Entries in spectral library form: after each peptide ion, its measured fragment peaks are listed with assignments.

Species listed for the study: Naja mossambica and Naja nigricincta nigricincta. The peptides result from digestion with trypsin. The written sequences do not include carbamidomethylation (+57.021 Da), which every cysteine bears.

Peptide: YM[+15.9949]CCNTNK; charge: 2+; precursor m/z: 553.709
[129.10,48][y1-H2O] [130.09,12][y1-NH3] [133.04,9][C(cam) immonium] [136.08,98][Y immonium] [147.04,7] [147.11,19][y1] [162.06,3] [178.07,4] [197.17,3] [216.10,3]
[219.11,29] [226.12,10] [230.08,100] [238.12,5] [244.13,5][y2-NH3] [247.11,19][b2-CH4SO] [258.09,7] [261.16,12][y2] [262.14,15] [267.12,5]
[278.96,3] [294.08,4] [308.07,3] [311.11,18][b2] [321.07,12] [329.13,10] [362.20,7][y3] [363.19,6] [377.17,3] [398.66,3][y6(2+)]
[407.14,4][b3-CH4SO] [414.24,3] [425.69,3] [426.19,6] [435.11,6][int(CCN)] [440.18,6] [441.16,3] [472.17,4][y7(2+)] [473.17,4] [476.25,7][y4]
[478.21,5] [521.71,8][p-CH4SO(2+)] [522.70,8] [536.16,4][int(CCNT)] [537.14,5] [545.26,3] [546.27,10] [610.19,6] [636.28,10][y5] [637.27,4]
[638.25,6] [651.19,3] [652.18,4] [705.30,9] [778.30,3][y6-H2O] [779.29,7][y6-NH3] [780.27,5] [781.26,3] [796.31,35][y6] [798.29,23]
[879.35,9][y7-CH4SO] [881.32,7] [943.34,7][y7] [945.32,8]
Posterior probability: 99%

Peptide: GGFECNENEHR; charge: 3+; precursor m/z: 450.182
[120.08,100][F immonium] [129.07,9] [129.10,15] [130.09,9] [133.04,23][C(cam) immonium] [136.08,14] [147.11,14] [164.07,15] [175.12,25][y1] [177.10,16]
[190.06,6] [198.09,8] [201.03,8] [204.13,12] [216.10,12] [218.06,12] [226.08,6] [244.07,6] [244.10,9] [249.12,12]
[262.09,8] [270.07,6] [272.07,11] [272.17,6] [277.12,8] [292.70,8] [303.10,7] [312.18,22][y2] [315.11,5] [315.17,5]
[322.98,9] [328.71,21] [334.22,6] [399.68,5][y6(2+)] [405.21,7] [414.23,5] [419.23,12] [441.17,5] [441.23,12] [471.18,12][y7-NH3(2+)]
[471.30,7] [472.22,7] [479.69,18][y7(2+)] [500.27,7] [526.70,14] [535.21,24][y8-H2O(2+)] [535.79,9] [544.21,10][y8(2+)] [555.26,17][y4] [562.23,5]
[579.26,26] [584.39,6] [638.39,5] [640.31,13] [656.41,21] [667.42,27] [684.30,11][y5] [690.29,5] [724.44,10] [725.46,10]
[753.38,7] [798.35,13][y6] [809.31,7] [958.38,5][y7]
Posterior probability: 99%

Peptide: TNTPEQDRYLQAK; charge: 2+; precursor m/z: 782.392
[129.07,4] [129.10,24][y1-H2O] [130.09,11][y1-NH3] [147.11,27][y1] [172.07,4] [188.10,4][a2] [199.07,7][b2-NH3] [200.14,9][y2-H2O] [210.03,8] [216.10,100][b2]
[218.15,42][y2] [227.10,8][int(PE)] [271.14,10] [285.16,6] [289.15,4][a3] [300.12,9][b3-NH3] [310.18,8] [313.15,12][int(NTP)] [317.14,32][b3] [328.20,14][y3-H2O]
[329.18,14][y3-NH3] [346.21,16][y3] [402.23,12] [459.29,9][y4] [470.20,12] [516.26,6] [557.26,7] [558.24,18] [564.35,8] [615.81,10][y10-NH3(2+)]
[624.32,88][y10(2+)] [652.83,8] [657.33,8] [664.82,8][b11-H2O(2+)] [665.31,7][b11-NH3(2+)] [665.84,9][y11-H2O(2+)] [666.34,11][y11-NH3(2+)] [674.84,34][y11(2+)] [723.35,6][y12-NH3(2+)] [731.87,7][y12(2+)]
[737.35,7] [760.38,15] [764.87,8] [773.39,14][p-H2O(2+)] [773.88,31][p-NH3(2+)] [778.46,18][y6] [834.41,8] [893.49,9][y7] [1021.54,16][y8] [1030.50,10]
[1101.53,11] [1119.54,7] [1150.59,7][y9] [1190.59,9][a10] [1202.57,6] [1218.56,19][b10] [1230.61,12][y10-NH3] [1247.64,75][y10] [1318.66,4] [1346.62,18][b11]
[1347.63,18][b11+i] [1348.67,15][y11] [1390.68,6] [1417.68,8][b12]
Posterior probability: 99%